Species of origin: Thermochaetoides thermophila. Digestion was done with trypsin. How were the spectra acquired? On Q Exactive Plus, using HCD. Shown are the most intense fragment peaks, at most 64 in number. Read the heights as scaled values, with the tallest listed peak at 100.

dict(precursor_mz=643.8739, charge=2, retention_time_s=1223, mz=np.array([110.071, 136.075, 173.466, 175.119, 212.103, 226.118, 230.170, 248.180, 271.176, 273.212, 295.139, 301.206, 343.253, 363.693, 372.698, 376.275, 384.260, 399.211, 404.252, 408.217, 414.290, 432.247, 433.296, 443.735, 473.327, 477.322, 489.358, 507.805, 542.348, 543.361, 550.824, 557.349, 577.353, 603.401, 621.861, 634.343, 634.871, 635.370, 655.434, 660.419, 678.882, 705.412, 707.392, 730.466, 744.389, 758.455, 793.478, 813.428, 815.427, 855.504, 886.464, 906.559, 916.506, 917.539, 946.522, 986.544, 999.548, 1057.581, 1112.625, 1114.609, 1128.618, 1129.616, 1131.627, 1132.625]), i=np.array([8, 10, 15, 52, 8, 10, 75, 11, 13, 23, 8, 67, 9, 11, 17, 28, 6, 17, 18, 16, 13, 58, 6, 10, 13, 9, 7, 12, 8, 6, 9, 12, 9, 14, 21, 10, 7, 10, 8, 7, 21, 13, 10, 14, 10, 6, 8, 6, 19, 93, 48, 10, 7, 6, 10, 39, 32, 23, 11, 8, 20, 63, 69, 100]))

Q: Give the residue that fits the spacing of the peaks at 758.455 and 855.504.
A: The two peaks differ by 97.049; this matches proline (P), residue mass 97.053.

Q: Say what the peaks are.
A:
mz,ion
855.504,y8
230.170,whole tag
301.206,b1
432.247,b2
175.119,y1
886.464,b7
986.544,y9
999.548,b8
273.212,a1
815.427,b6
404.252,a2
271.176,y2-NH3
1112.625,b9
744.389,b5
634.871,parent-H2O²⁺
758.455,y7
384.260,y3-NH3
543.361,y5

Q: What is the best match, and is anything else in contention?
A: [TMT6plex]-AMPNTAALIR
Est. probability: 99%
Could also be: -

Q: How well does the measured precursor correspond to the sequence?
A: Calculation gives m/z 643.8762, hence an error of -3.6 ppm.

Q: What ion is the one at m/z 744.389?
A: At m/z 744.389 the ion is b5, which denotes the first 5 residues (AMPNT), charge 1+.

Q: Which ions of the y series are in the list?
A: y1, y5, y7, y8 and y9.

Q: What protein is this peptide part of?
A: Pyrroline-5-carboxylate reductase (CTHT_0069780, G0SHE9, Chaetomium thermophilum), residues 167 to 176.